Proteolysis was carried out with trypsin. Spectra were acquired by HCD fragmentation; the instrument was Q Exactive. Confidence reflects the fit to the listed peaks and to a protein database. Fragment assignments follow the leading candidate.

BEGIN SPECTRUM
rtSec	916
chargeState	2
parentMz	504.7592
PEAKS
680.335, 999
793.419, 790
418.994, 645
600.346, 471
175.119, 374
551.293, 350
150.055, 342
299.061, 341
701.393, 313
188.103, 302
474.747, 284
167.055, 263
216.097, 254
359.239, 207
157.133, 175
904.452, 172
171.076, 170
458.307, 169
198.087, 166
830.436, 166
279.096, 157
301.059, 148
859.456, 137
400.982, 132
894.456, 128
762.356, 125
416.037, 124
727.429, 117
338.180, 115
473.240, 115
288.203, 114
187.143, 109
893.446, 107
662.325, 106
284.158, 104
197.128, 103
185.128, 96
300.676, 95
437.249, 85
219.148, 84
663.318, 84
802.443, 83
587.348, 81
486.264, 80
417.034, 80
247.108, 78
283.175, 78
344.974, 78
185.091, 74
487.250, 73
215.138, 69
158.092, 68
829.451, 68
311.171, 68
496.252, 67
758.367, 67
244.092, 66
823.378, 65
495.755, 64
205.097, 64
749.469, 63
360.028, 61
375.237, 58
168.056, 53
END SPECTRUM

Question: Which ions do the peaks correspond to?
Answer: y1 175.119, y2 338.180, y3 437.249, y4 551.293, y5 680.335, y6 793.419, b2 216.097, y1-NH3 158.092, y5-H2O 662.325, b2-H2O 198.087, b3-H2O 311.171, a2 188.103, parent-H2O 2+ 495.755

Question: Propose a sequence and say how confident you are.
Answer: NTIENVYR
P(correct): 99%